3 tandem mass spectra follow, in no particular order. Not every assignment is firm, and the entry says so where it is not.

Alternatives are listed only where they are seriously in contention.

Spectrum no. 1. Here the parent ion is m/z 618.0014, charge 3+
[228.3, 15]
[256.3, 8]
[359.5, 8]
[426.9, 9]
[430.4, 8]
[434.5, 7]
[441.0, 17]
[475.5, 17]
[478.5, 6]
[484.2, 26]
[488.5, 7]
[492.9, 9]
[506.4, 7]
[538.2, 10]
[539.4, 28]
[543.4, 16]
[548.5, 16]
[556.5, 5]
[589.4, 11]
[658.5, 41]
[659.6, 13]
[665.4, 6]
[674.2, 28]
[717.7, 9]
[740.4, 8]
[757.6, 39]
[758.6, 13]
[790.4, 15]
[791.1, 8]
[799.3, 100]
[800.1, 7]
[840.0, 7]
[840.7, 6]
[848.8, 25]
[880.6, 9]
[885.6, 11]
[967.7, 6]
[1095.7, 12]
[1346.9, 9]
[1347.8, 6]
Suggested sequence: (+57.02)-VVLHPNYSQVDIGLIK
Estimated confidence: 0.80
Could also be: none close
Peak annotations:
  228.3 a2
  256.3 b2
  359.5 b6^2+
  430.4 y4
  434.5 y8-H2O^2+
  441.0 b7^2+
  475.5 b8-H2O^2+
  484.2 b8^2+
  488.5 b4-H2O
  506.4 b4
  539.4 b9-H2O^2+
  543.4 y5
  548.5 b9^2+
  658.5 y6
  659.6 y6 M+1
  674.2 y12^2+
  717.7 b6
  757.6 y7
  758.6 y7 M+1
  799.3 y14^2+
  848.8 y15^2+
  880.6 b7
  885.6 y8
  967.7 b8
  1095.7 b9
  1346.9 y12
  1347.8 y12 M+1

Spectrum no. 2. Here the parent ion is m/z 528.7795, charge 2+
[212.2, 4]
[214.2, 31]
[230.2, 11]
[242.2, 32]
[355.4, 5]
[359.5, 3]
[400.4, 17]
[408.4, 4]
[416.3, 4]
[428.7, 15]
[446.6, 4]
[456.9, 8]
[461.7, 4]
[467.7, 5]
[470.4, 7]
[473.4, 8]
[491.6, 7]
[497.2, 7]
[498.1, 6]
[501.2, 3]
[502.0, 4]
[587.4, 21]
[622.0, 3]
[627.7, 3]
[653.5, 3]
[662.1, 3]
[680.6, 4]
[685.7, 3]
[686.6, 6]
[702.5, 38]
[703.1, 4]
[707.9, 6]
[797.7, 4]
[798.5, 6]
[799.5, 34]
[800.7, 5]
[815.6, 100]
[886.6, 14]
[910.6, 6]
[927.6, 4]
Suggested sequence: (+57.02)-LALDNGGLAR
Estimated confidence: 0.75
Could also be: none close
Peak annotations:
  214.2 a2
  242.2 b2
  355.4 b3
  359.5 y3
  408.4 y8^2+
  416.3 y4
  470.4 b4
  473.4 y5
  587.4 y6
  702.5 y7
  798.5 y8-NH3
  815.6 y8
  886.6 y9

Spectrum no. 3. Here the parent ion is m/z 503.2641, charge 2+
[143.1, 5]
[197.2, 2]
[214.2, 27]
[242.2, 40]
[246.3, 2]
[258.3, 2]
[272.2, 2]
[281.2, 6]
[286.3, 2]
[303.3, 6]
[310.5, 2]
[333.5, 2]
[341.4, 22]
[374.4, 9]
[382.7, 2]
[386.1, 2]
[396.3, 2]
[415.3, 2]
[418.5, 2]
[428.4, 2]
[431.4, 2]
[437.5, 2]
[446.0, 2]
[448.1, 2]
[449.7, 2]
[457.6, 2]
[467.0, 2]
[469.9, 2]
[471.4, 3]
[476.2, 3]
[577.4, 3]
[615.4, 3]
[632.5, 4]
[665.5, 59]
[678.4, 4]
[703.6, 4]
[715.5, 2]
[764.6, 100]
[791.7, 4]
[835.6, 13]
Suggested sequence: (+57.02)-LAVYQAGAR
Estimated confidence: 0.80
Could also be: none close
Peak annotations:
  214.2 a2
  242.2 b2
  246.3 y2
  286.3 y3-NH3
  303.3 y3
  341.4 b3
  374.4 y4
  615.4 b5-NH3
  632.5 b5
  665.5 y6
  703.6 b6
  764.6 y7
  835.6 y8

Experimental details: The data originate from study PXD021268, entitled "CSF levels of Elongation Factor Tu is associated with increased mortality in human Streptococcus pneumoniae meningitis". The sample was sourced from Homo sapiens. Sample details: material: cerebrospinal fluid; clinical group: pneumococcal meningitis; time: hospital admission, before antibiotics. Enzymatic digestion was performed using trypsin. Spectra were acquired by CID fragmentation; the instrument was LTQ Orbitrap. Fragment masses are of low resolution, good to about 0.5 m/z.